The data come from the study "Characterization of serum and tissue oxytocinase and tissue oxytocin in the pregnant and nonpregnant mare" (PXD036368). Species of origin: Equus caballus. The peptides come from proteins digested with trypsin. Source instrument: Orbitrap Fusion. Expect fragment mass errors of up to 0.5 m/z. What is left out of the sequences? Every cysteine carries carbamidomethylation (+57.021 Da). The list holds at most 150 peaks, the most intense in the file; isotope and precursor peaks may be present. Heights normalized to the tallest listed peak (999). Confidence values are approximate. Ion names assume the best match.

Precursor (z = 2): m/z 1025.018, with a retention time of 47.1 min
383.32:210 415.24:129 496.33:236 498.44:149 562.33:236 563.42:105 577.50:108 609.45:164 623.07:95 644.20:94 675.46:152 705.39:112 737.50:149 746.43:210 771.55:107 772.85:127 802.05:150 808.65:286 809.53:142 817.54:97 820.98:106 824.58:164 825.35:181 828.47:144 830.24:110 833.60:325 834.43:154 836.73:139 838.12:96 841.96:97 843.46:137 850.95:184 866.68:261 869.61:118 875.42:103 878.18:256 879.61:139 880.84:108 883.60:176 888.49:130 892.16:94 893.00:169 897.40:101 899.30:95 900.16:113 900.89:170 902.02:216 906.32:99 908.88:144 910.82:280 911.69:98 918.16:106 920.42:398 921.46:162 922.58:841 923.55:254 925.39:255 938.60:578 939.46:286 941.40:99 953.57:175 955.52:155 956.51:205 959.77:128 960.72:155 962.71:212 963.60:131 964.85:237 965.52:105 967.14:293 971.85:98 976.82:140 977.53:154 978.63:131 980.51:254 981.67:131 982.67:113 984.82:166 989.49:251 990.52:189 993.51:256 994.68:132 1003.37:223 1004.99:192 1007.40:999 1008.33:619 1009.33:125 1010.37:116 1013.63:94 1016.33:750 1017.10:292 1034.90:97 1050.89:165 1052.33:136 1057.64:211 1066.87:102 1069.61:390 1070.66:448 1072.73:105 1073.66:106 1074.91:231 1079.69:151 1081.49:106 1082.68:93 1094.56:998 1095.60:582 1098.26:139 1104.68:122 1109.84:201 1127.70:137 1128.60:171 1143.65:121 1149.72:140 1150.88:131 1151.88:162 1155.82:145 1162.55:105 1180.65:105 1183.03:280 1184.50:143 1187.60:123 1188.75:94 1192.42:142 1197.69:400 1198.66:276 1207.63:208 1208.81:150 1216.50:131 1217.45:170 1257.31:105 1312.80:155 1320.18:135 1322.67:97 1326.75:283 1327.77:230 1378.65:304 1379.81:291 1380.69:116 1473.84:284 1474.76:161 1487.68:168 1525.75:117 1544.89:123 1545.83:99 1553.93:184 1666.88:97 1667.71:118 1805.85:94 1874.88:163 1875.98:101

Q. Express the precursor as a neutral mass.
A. Result 2048.021 Da; calc: (m/z − 1.00728) × 2.

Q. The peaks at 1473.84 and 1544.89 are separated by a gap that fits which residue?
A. The difference is 71.05, which corresponds to alanine (A), residue mass 71.04.

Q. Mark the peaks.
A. 922.58 (y8), 1016.33 (precursor-H2O(2+)), 1197.69 (y10), 1069.61 (y9), 1473.84 (y12), 1326.75 (y11), 1198.66 (y10 M+1), 980.51 (b9), 923.55 (y8 M+1), 496.33 (y4), 1327.77 (y11 M+1), 383.32 (y3), 609.45 (y5), 1874.88 (b17), 1474.76 (y12 M+1), 737.50 (y6), 1184.50 (b11), 981.67 (b9 M+1), 1544.89 (y13), 1667.71 (b15 M+1), 705.39 (b7-H2O), 1180.65 (y10-NH3), 1875.98 (b17 M+1), 1545.83 (y13 M+1), 1666.88 (b15)

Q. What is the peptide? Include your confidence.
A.
  AGTFQAFEQFGQQLLAHR (confident, 99%)

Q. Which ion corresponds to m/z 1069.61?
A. The ion at m/z 1069.61 is y9, corresponding to the last 9 residues (FGQQLLAHR), charge 1+.

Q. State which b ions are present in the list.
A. b9, b11, b15 and b17.

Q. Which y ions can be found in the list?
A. y3, y4, y5, y6, y8, y9, y10, y11, y12 and y13.

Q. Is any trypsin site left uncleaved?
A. None.